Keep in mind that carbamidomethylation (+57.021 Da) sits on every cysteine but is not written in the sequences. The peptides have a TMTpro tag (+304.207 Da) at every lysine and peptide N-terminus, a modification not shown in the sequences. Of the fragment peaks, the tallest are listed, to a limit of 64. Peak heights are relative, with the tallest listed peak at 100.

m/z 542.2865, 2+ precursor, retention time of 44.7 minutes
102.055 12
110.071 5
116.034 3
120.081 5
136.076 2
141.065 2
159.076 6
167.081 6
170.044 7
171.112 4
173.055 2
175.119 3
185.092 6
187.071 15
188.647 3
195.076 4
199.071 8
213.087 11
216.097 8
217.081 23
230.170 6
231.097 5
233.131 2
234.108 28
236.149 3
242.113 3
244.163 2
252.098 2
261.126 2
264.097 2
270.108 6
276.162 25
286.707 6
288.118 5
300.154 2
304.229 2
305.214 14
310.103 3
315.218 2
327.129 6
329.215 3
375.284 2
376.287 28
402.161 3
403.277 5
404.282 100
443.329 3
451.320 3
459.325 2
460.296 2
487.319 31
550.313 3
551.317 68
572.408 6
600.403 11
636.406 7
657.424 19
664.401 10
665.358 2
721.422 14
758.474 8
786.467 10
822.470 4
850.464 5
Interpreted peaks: 102.055 imm. E, 116.034 y1-NH3, 159.076 internal GE-CO, 171.112 internal LG, 187.071 internal GE, 213.087 internal ET-H2O, 216.097 y2-H2O, 217.081 y2-NH3, 231.097 internal ET, 233.131 internal M[+15.9949]L-CO, 234.108 y2, 261.126 internal M[+15.9949]L, 270.108 internal GET-H2O, 288.118 internal GET, 300.154 internal LGE, 305.214 tag ion, 376.287 a1, 402.161 y4-H2O, 404.282 b1, 487.319 b2-CH4SO, 551.317 b2, 600.403 b3-CH4SO, 636.406 a3, 657.424 b4-CH4SO, 664.401 b3, 721.422 b4, 786.467 b5-CH4SO, 822.470 a5, 850.464 b5
Interpretation: VM[+15.9949]LGETN
Probability: 98%
Chemical formula: C39[13C]7H79N9[15N]2O16S
Intensity explained: 75%
Backbone bonds with an ion: 5 of 6
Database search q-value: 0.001
Observed mass: 1082.558 Da
Order not fixed by the main ion series: T6-N7

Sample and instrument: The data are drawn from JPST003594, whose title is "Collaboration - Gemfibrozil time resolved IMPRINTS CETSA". The analysed material came from Homo sapiens. Conditions of this sample: strain: PC3; fraction: 5. The digesting enzyme was trypsin. Instrument: Q Exactive, HCD.